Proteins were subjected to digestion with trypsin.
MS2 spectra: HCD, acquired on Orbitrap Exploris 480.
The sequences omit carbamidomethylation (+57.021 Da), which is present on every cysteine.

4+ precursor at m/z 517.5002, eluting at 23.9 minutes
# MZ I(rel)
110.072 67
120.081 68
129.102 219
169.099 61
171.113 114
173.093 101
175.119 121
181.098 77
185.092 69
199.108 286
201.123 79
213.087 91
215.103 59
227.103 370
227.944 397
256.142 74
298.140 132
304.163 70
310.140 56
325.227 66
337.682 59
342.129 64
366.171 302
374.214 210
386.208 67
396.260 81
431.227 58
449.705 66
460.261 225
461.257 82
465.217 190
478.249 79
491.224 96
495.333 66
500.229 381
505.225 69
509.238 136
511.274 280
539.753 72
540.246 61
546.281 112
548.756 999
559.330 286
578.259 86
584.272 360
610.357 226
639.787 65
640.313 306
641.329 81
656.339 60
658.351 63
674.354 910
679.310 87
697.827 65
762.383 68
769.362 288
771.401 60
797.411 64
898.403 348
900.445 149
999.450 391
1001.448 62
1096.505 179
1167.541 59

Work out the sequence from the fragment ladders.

The 4+ precursor ion, m/z 517.5002, has neutral mass 2065.972 Da.

We read the y series from the C-terminus, starting from water plus a proton (19.018):
y1 175.119: +156.101 = R
y3 374.214: +199.095 = a gap consistent with A + Q
y4 511.274: +137.060 = H
y5 640.313: +129.039 = E
y6 769.362: +129.049 = E
y7 898.403: +129.041 = E
y8 999.450: +101.047 = T
y9 1096.505: +97.055 = P
y10 1167.541: +71.036 = A
Going from the last y ion to the whole peptide (MH+): 899.44 = an open gap

We read the b series from the N-terminus, starting from a proton (1.007):
b? 460.261: +459.254 = an open gap
b? 559.330: +99.069 = V
b? 674.354: +115.024 = D
b? 771.401: +97.047 = P
b? 900.445: +129.044 = E

Partial sequence: (459.254 Da)VDPEAPTEEEH(199.095 Da)R.

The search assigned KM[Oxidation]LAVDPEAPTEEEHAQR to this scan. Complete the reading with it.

- KM[Oxidation]LA: calculated 459.252, observed 459.254
- AQ: calculated 199.096, observed 199.095
Peptide mass: 2065.974 Da (calculated).

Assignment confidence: secure
Fragment annotation: 548.756 -> y(9)++ | 674.354 -> b(6) | 999.450 -> y(8) | 500.229 -> y(8)++ | 227.103 -> int(PE) | 584.272 -> y(10)++ | 898.403 -> y(7) | 640.313 -> y(5) | 366.171 -> y(9)+++ | 769.362 -> y(6) | 199.108 -> int(PT) | 559.330 -> b(5) | 511.274 -> y(4) | 610.357 -> b(6)-CH4SO | 460.261 -> b(4) | 374.214 -> y(3) | 465.217 -> y(12)+++ | 1096.505 -> y(9) | 900.445 -> b(8) | 298.140 -> int(PEA) | 175.119 -> y(1) | 171.113 -> int(AV) | 491.224 -> y(8)-H2O++ | 213.087 -> int(DP) | 396.260 -> b(4)-CH4SO | 181.098 -> int(PT-H2O) | 256.142 -> y(4)++ | 539.753 -> y(9)-H2O++ | 185.092 -> int(DP-CO) | 110.072 -> immonium H | 386.208 -> b(7)++ | 495.333 -> b(5)-CH4SO | 449.705 -> y(7)++ | 639.787 -> y(11)-H2O++ | 342.129 -> int(DPE) | 169.099 -> int(AP) | 540.246 -> y(9)-NH3++ | 656.339 -> b(6)-H2O | 771.401 -> b(7) | 215.103 -> int(VD) | 337.682 -> b(6)++ | 1167.541 -> y(10)